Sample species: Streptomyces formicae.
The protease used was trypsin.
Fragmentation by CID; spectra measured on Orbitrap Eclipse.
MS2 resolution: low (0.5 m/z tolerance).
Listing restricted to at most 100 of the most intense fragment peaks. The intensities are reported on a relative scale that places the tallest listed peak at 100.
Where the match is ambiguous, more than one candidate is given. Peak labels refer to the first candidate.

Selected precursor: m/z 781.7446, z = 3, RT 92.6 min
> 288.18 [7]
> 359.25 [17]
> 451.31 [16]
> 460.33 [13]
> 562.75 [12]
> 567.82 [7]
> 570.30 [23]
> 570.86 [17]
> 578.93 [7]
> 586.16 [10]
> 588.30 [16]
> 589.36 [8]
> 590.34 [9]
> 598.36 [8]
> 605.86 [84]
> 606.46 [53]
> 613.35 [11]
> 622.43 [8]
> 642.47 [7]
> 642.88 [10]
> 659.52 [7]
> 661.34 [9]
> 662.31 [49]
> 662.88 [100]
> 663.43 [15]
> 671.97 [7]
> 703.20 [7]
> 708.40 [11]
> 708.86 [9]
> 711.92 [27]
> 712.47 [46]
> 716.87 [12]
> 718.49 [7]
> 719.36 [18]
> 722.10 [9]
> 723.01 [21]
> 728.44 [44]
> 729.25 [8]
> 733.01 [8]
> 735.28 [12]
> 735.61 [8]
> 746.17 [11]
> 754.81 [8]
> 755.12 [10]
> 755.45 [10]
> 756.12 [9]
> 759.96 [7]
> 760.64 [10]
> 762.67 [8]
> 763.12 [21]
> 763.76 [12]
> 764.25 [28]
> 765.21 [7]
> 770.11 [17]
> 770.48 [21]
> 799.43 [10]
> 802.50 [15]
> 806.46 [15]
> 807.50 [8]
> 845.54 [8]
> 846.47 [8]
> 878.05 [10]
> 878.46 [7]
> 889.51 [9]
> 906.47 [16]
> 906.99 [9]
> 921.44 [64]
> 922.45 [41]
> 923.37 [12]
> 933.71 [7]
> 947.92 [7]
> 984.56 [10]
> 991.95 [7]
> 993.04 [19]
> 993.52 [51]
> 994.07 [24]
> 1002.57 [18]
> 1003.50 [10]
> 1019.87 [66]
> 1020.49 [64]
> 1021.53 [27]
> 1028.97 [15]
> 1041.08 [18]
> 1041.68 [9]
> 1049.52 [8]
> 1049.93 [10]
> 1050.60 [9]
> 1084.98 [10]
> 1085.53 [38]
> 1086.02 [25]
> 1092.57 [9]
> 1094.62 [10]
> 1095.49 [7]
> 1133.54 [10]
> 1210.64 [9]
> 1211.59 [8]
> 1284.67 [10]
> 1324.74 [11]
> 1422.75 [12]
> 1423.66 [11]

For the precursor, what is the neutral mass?
2342.212 Da, from (m/z − 1.00728) × 3.

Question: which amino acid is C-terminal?
R = arginine.

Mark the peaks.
{"288.18": "y2", "359.25": "y3", "460.33": "y4", "570.30": "y5-H2O or b8^2+", "588.30": "y5", "589.36": "y5 13C", "590.34": "a3", "605.86": "b9^2+", "662.31": "b10^2+", "711.92": "b11^2+", "719.36": "b4", "735.28": "y6", "762.67": "y14^2+", "802.50": "b5-H2O", "806.46": "y7", "807.50": "y7 13C", "878.46": "b14^2+", "921.44": "y8", "922.45": "y8 13C", "933.71": "b15-H2O^2+", "993.04": "b16^2+", "1019.87": "b17-H2O^2+", "1020.49": "y9", "1021.53": "y9 13C", "1085.53": "b18^2+", "1133.54": "y10", "1210.64": "b9", "1211.59": "b9 13C", "1422.75": "b11", "1423.66": "b11 13C"}

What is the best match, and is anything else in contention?
(tmtpro)-ALETTFDGALVDAM(ox)QTALR
How sure: high
Alternative assignments: -